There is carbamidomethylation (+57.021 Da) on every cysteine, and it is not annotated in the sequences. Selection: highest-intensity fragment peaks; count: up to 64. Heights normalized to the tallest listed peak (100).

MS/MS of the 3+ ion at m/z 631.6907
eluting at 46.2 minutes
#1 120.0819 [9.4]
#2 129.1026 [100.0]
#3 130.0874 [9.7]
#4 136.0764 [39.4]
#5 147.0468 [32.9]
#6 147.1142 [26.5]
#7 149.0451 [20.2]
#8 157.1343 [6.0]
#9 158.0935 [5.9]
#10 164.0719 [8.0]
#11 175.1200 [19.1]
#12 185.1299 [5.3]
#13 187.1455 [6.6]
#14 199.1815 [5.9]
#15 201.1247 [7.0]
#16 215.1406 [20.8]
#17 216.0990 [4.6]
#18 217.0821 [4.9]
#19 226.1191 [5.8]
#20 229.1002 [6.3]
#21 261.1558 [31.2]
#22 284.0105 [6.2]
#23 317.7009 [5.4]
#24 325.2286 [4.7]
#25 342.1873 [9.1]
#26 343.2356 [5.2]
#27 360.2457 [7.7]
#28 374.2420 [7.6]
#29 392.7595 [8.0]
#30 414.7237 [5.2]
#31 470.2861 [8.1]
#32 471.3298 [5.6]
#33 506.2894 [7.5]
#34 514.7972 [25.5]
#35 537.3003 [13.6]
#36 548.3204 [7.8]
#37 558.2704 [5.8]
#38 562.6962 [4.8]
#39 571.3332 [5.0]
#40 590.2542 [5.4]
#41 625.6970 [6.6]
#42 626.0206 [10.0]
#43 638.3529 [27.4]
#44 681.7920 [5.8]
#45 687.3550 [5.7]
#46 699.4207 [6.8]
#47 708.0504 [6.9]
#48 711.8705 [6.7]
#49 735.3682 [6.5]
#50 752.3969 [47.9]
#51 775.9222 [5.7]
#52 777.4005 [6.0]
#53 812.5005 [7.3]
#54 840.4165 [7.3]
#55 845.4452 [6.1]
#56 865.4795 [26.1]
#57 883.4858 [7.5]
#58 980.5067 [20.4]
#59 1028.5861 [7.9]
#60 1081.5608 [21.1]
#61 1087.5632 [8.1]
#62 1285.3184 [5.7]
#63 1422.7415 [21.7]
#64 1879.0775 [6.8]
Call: KTIKPMLTDLNTYLNK [99%]
PTMs: none
Chemical formula: C85H145N21O25S
Protein match: PRKCA-binding protein (PICK1, Q9NRD5)
Protein positions: 226-241
Species: Homo sapiens
Order not fixed by the main ion series: K1-I3, P5-M6
Assignments:
* 129.1026 = y1-H2O+
* 130.0874 = y1-NH3+
* 136.0764 = immonium Y
* 147.1142 = y1+
* 187.1455 = internal TI-CO
* 215.1406 = internal TI
* 216.0990 = internal NT
* 217.0821 = internal TD
* 229.1002 = internal PM
* 261.1558 = y2+
* 325.2286 = b3-H2O+
* 342.1873 = internal PML
* 343.2356 = b3+
* 374.2420 = y3+
* 471.3298 = b4+
* 506.2894 = b9-NH3++
* 514.7972 = b9++
* 537.3003 = y4+
* 571.3332 = b10++
* 625.6970 = p-H2O+++
* 626.0206 = p-NH3+++
* 638.3529 = y5+
* 699.4207 = b6+
* 711.8705 = y12++
* 735.3682 = y6-NH3+
* 752.3969 = y6+
* 775.9222 = y13++
* 812.5005 = b7+
* 865.4795 = y7+
* 980.5067 = y8+
* 1028.5861 = b9+
* 1081.5608 = y9+
* 1422.7415 = y12+

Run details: The sample material stems from Homo sapiens. The fragmentation method was HCD.